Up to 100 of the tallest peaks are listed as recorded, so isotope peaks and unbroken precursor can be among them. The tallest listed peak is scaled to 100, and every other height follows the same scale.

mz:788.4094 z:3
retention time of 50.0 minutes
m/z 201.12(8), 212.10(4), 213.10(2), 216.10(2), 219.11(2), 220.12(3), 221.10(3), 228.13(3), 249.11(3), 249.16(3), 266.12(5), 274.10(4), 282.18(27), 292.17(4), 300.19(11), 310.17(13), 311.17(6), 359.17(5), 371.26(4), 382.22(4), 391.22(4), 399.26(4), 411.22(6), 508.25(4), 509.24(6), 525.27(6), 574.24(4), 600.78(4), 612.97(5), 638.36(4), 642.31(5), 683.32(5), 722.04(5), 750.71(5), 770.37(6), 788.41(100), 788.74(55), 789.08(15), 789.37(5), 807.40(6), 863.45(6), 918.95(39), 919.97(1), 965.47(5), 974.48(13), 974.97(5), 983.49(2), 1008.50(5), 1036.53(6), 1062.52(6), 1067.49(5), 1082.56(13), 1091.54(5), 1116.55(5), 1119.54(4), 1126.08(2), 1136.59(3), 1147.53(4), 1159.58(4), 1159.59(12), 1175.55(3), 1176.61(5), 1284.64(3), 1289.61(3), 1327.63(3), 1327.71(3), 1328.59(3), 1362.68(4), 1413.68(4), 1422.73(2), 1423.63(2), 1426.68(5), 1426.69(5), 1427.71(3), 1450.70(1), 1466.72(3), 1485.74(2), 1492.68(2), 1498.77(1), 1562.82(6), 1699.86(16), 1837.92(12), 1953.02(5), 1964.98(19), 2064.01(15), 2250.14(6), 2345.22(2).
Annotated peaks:
310.17: y2 +YK
411.22: y3 +T
525.27: y4 +N
638.36: y5 +L
1062.52: y8 +NFY
1159.58: y9 +P
1699.86: y14
918.95: y15(2+) +H
1964.98: y16 +Q
2064.01: y17 +V
2250.14: y19 +SV
201.12: b2 +IS
300.19: b3 +V
399.26: b4 +V
1562.82: b14
863.45: b15(2+) +Y
919.97: b16(2+) +L
1953.02: b17 +N
508.25: y4-NH3
311.17: y5-NH3(2+)
1466.72: y12-NH3
974.48: y16-NH3(2+)
1116.55: y19-H2O(2+)
282.18: b3-H2O
212.10: internal PN
359.17: internal PNF
Match: ISVVQHSERPAPNFYLNTYK
Confidence in the match: high, 99%
Modified residues: none
Chemical formula: C108H163N29O31
Calculated monoisotopic mass: 2362.2070 Da
Explained intensity: 37%
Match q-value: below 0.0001
Observed mass: 2362.206 Da
Order taken from the database: S7-A11, N13-F14, Y19-K20

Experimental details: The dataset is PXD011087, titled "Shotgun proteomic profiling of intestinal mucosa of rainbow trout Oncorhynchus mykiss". The sample analysed here came from Oncorhynchus mykiss. Proteolysis was carried out with trypsin. The data come from TripleTOF 5600.